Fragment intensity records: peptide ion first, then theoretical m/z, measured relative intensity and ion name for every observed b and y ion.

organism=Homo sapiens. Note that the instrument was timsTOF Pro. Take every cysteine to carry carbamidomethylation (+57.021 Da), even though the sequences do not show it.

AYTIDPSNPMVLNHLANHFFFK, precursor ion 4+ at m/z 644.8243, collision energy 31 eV
235.108 58 b2
294.181 54 y2
336.155 57 b3
441.250 46 y3
564.266 20 b5
580.804 100 y9++
588.318 46 y4
637.825 83 y10++
694.367 88 y11++
725.377 23 y5
743.901 36 y12++
748.351 38 b7
777.375 40 b14++
809.422 49 y13++
839.420 30 y6
857.948 71 y14++
862.394 26 b8
910.457 38 y7
914.969 42 y15++
958.485 43 y16++
1007.012 46 y17++
1023.541 58 y8
1064.525 49 y18++
1387.727 12 y11

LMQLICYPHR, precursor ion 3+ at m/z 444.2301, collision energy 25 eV
409.231 68 y3
543.779 100 y8++
572.294 49 y4
732.325 45 y5
958.493 54 y7

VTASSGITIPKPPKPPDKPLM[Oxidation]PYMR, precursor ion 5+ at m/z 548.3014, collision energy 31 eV
306.159 31 y2
462.228 47 y7++
503.246 63 b6
526.275 100 y8++
528.308 58 b11++
566.276 48 y4
680.841 100 y11++
713.311 37 y5
793.415 67 y13++
826.395 69 y6
830.462 40 b9
841.941 95 y14++
923.448 34 y7
954.515 54 y16++
1011.057 50 y17++
1051.543 52 y8
1166.570 8 y9
1360.675 32 y11